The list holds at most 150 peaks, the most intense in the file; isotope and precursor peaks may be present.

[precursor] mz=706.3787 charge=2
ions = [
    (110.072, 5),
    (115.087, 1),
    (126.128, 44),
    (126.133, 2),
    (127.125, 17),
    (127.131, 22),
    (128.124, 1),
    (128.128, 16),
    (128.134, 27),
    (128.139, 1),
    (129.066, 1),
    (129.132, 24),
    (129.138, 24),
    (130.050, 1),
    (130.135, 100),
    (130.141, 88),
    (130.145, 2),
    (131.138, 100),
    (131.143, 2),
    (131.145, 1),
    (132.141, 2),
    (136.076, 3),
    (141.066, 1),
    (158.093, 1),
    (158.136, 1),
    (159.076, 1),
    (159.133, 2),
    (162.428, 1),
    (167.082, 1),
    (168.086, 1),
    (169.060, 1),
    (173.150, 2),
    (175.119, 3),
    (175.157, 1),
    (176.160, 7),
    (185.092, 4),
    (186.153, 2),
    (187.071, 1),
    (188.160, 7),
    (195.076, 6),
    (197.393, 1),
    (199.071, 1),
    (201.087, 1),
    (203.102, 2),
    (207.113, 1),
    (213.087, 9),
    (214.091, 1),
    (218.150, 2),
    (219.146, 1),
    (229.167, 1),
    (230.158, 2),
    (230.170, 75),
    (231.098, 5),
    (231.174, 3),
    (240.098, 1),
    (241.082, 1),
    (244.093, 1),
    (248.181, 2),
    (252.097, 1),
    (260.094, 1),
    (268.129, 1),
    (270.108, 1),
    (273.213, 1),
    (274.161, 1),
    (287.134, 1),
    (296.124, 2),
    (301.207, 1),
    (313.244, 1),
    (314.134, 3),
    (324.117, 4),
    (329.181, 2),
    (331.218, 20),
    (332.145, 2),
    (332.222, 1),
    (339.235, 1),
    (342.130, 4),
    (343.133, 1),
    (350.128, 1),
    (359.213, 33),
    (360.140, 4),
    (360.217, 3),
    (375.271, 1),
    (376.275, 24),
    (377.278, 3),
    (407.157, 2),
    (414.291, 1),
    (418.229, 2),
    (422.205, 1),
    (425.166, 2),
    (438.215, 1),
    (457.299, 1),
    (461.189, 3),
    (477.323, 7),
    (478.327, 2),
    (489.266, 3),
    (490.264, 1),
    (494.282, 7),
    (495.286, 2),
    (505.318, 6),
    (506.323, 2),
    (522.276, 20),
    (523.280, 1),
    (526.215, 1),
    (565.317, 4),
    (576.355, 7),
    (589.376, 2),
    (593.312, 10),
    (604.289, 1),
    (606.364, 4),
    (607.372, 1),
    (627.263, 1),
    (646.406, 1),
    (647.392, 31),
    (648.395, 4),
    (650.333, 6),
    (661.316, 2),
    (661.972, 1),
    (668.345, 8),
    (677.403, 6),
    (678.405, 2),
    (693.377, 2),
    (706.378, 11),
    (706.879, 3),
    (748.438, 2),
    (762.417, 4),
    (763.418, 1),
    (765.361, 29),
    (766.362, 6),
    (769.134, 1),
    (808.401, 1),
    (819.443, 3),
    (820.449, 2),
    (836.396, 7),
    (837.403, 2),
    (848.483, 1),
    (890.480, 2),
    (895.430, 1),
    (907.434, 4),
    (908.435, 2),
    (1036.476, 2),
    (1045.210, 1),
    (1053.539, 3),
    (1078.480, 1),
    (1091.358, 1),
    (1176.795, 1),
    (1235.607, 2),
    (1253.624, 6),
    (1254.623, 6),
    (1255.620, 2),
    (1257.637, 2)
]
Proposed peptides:
- (tmt)-EYAGDAAEK(tmt) [0.99]
PTMs: a TMT 6/10/11-plex tag on the N-terminus and a TMT 6/10/11-plex tag on K9
Formula: C56[13C]8H100N12[15N]2O21
Intensity explained: 81%
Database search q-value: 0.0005
Protein: Uncharacterized protein (KIW84_040763, A0A9D5AKI1)
Position in protein: 277-285
Organism: Pisum sativum
Peak identities: reporter ion = 131.138; reporter ion = 130.135; reporter ion = 130.141; cleaved tag = 230.170; reporter ion = 126.128; b1 = 359.213; y4 = 647.392; b5 = 765.361; reporter ion = 128.134; reporter ion = 129.138; y1 = 376.275; reporter ion = 129.132; reporter ion = 127.131; a1 = 331.218; b2 = 522.276; reporter ion = 127.125; reporter ion = 128.128; precursor^2 = 706.378; b3 = 593.312; y3 = 576.355; a2 = 494.282; b6 = 836.396; b4 = 650.333; y2 = 505.318; b5 13C = 766.362; y4 13C = 648.395; y5 = 762.417; b7 = 907.434; a3 = 565.317; y6 = 819.443; precursor^2 13C = 706.879; y8 = 1053.539; cleaved tag 13C = 231.174; y1 13C = 377.278; b1 13C = 360.217; immonium Y = 136.076; reporter ion 13C = 132.141; reporter ion = 130.145; a2 13C = 495.286; y7 = 890.480; b6 13C = 837.403; reporter ion = 131.143; reporter ion = 126.133; b8 = 1036.476; internal-YAGD = 407.157; b7 13C = 908.435; y6 13C = 820.449; y2 13C = 506.323; internal-AE = 201.087; b2 13C = 523.280; reporter ion = 128.124; internal-AGD = 244.093; y5 13C = 763.418; a6 = 808.401; reporter ion = 128.139; reporter ion = 131.145; a1 13C = 332.222; internal-DA = 187.071; internal-DA-28 = 159.076; internal-AG = 129.066

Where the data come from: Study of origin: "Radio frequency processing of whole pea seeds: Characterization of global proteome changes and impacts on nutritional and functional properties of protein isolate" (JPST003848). Taxon: Lathyrus oleraceus subsp. oleraceus. The sample: material: seed protein isolate. Digestion: trypsin. Fragment spectra were generated by HCD and measured on Q Exactive.